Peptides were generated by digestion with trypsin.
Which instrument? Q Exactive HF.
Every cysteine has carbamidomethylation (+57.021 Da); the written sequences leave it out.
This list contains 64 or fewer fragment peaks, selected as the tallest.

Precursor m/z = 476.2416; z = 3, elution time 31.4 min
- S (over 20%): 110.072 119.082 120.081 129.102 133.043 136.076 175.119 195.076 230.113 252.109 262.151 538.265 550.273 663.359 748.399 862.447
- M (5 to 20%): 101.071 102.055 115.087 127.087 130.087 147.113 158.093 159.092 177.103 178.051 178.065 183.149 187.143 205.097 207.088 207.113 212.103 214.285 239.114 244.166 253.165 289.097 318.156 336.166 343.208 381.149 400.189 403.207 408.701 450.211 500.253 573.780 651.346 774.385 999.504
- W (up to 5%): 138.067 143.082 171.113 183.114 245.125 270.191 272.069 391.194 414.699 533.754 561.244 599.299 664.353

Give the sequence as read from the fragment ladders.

Given a precursor m/z of 476.2416 and a charge of 3+, the neutral mass equals 1425.703 Da.

Here is the y series, read from the C-terminus and starting from water plus a proton (19.018):
y1 175.119: +156.101 = R
y2 262.151: +87.032 = S
y3 391.194: +129.043 = E
y4 538.265: +147.071 = F
y5 651.346: +113.081 = L/I
y6 748.399: +97.053 = P
y7 862.447: +114.048 = N
y8 999.504: +137.057 = H
Final y -> MH+: 427.21 = a gap, not read here

So far the sequence reads {427.21}HNPLFESR, with masses in place of the unread parts. I and L are not distinguished.

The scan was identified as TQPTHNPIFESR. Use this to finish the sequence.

TQPT weighs 427.207, for the gap of 427.21.
The whole peptide comes to 1425.700 Da, against 1425.703 measured.

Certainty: 0.99
Labelled peaks: 101.071 Q immonium, 102.055 E immonium, 110.072 H immonium, 120.081 F immonium, 158.093 y1-NH3, 175.119 y1, 212.103 b2-H2O, 230.113 b2, 239.114 internal TH, 245.125 y2-NH3, 252.109 internal HN, 262.151 y2, 318.156 internal PTH-H2O, 336.166 internal PTH, 391.194 y3, 450.211 internal PTHN, 500.253 y8²⁺, 538.265 y4, 599.299 y10²⁺, 651.346 y5, 748.399 y6, 862.447 y7, 999.504 y8